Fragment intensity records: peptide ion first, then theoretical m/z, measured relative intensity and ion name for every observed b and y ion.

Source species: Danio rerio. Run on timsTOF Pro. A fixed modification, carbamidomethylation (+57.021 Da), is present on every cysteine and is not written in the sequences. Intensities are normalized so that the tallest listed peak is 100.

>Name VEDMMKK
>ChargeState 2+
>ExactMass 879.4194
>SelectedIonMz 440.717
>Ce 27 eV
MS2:
229.118; I=12 = b2
275.208; I=16 = y2
344.145; I=35 = b3
406.248; I=25 = y3
475.186; I=15 = b4
537.289; I=29 = y4
652.316; I=74 = y5
734.321; I=4 = b6
781.358; I=100 = y6

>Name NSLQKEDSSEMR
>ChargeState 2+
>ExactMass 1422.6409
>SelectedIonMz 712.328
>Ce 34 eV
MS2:
202.082; I=44 = b2
306.159; I=55 = y2
315.166; I=77 = b3
435.202; I=28 = y3
443.225; I=59 = b4
522.234; I=56 = y4
571.320; I=13 = b5
609.266; I=100 = y5
700.362; I=10 = b6
724.293; I=42 = y6
815.389; I=19 = b7
853.336; I=48 = y7
981.431; I=8 = y8
1109.489; I=48 = y9
1118.496; I=21 = b10

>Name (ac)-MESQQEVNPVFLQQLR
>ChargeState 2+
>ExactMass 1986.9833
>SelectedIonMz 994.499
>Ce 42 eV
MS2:
288.203; I=24 = y2
303.101; I=41 = b2
390.133; I=36 = b3
416.262; I=59 = y3
518.192; I=53 = b4
544.320; I=66 = y4
646.250; I=79 = b5
657.404; I=95 = y5
775.293; I=94 = b6
804.473; I=79 = y6
874.361; I=100 = b7
903.541; I=43 = y7
988.404; I=9 = b8
1000.594; I=46 = y8
1085.457; I=18 = b9
1114.637; I=44 = y9
1184.525; I=42 = b10
1213.705; I=30 = y10
1444.678; I=8 = b12
1470.806; I=14 = y12

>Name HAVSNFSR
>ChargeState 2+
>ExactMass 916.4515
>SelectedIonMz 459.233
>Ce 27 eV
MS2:
209.103; I=7 = b2
262.151; I=7 = y2
308.172; I=14 = b3
395.204; I=7 = b4
409.219; I=11 = y3
509.247; I=10 = b5
523.262; I=2 = y4
610.294; I=57 = y5
656.315; I=10 = b6
709.363; I=100 = y6
743.347; I=2 = b7
780.400; I=53 = y7

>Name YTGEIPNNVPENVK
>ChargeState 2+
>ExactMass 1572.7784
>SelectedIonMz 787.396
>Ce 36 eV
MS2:
246.181; I=61 = y2
265.118; I=72 = b2
322.140; I=43 = b3
360.224; I=52 = y3
451.182; I=96 = b4
489.267; I=17 = y4
564.266; I=100 = b5
586.320; I=32 = y5
661.319; I=68 = b6
685.388; I=39 = y6
775.362; I=46 = b7
799.431; I=84 = y7
889.405; I=16 = b8
913.474; I=49 = y8
988.473; I=33 = b9
1010.527; I=72 = y9
1123.611; I=32 = y10
1328.612; I=14 = b12

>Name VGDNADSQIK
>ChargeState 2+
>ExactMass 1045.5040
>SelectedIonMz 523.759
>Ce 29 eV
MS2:
260.197; I=18 = y2
272.124; I=19 = b3
386.167; I=30 = b4
388.255; I=26 = y3
457.204; I=8 = b5
475.287; I=100 = y4
572.231; I=15 = b6
590.314; I=59 = y5
659.263; I=6 = b7
661.352; I=8 = y6
775.394; I=29 = y7
787.322; I=4 = b8
890.421; I=17 = y8
900.406; I=6 = b9
947.443; I=73 = y9

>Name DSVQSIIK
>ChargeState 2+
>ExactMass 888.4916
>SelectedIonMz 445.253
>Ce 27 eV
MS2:
260.197; I=16 = y2
373.281; I=68 = y3
430.193; I=29 = b4
460.313; I=100 = y4
517.225; I=41 = b5
588.372; I=66 = y5
687.440; I=95 = y6
774.472; I=25 = y7

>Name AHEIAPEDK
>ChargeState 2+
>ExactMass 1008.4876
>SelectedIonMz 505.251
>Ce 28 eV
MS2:
209.103; I=60 = b2
262.140; I=34 = y2
338.146; I=100 = b3
391.182; I=92 = y3
451.230; I=63 = b4
488.235; I=100 = y4
522.267; I=69 = b5
559.272; I=61 = y5
672.356; I=65 = y6
748.362; I=13 = b7
801.399; I=17 = y7
863.389; I=45 = b8

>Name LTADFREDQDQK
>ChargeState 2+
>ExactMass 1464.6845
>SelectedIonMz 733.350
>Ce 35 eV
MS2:
215.139; I=19 = b2
275.171; I=100 = y2
286.176; I=21 = b3
390.198; I=52 = y3
401.203; I=88 = b4
518.257; I=63 = y4
633.284; I=43 = y5
704.373; I=28 = b6
762.326; I=37 = y6
833.415; I=11 = b7
918.428; I=23 = y7
948.442; I=20 = b8
1065.496; I=40 = y8
1180.523; I=34 = y9
1191.528; I=30 = b10
1251.560; I=35 = y10
1319.586; I=9 = b11
1352.608; I=8 = y11

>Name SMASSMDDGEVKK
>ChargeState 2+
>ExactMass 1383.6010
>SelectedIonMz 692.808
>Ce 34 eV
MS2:
219.080; I=13 = b2
275.208; I=30 = y2
290.117; I=58 = b3
374.276; I=36 = y3
377.149; I=39 = b4
464.181; I=10 = b5
503.319; I=38 = y4
560.340; I=80 = y5
595.221; I=10 = b6
675.367; I=56 = y6
710.248; I=5 = b7
790.394; I=100 = y7
825.275; I=12 = b8
921.435; I=11 = y8
1008.467; I=36 = y9
1095.499; I=41 = y10
1166.536; I=22 = y11

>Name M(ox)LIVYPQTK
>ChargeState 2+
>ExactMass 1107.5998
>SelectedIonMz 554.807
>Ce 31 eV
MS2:
261.127; I=28 = b2
374.211; I=54 = b3
376.219; I=46 = y3
473.272; I=100 = y4
473.279; I=34 = b4
636.335; I=54 = y5
636.343; I=9 = b5
735.404; I=20 = y6
848.488; I=36 = y7
961.572; I=27 = y8

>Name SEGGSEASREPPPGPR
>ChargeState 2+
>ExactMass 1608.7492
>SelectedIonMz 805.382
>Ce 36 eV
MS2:
272.172; I=78 = y2
426.246; I=22 = y4
620.352; I=92 = y6
861.370; I=100 = b9
990.412; I=84 = b10

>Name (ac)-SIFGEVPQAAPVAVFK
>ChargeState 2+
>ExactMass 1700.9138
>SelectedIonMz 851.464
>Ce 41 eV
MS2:
243.134; I=5 = b2
294.181; I=24 = y2
390.202; I=15 = b3
393.250; I=12 = y3
447.224; I=29 = b4
464.287; I=18 = y4
563.355; I=3 = y5
576.266; I=60 = b5
660.408; I=32 = y6
675.335; I=22 = b6
731.445; I=11 = y7
772.388; I=6 = b7
802.482; I=20 = y8
900.446; I=8 = b8
930.541; I=4 = y9
971.483; I=2 = b9
1027.594; I=100 = y10
1126.662; I=12 = y11
1255.704; I=4 = y12
1312.726; I=5 = y13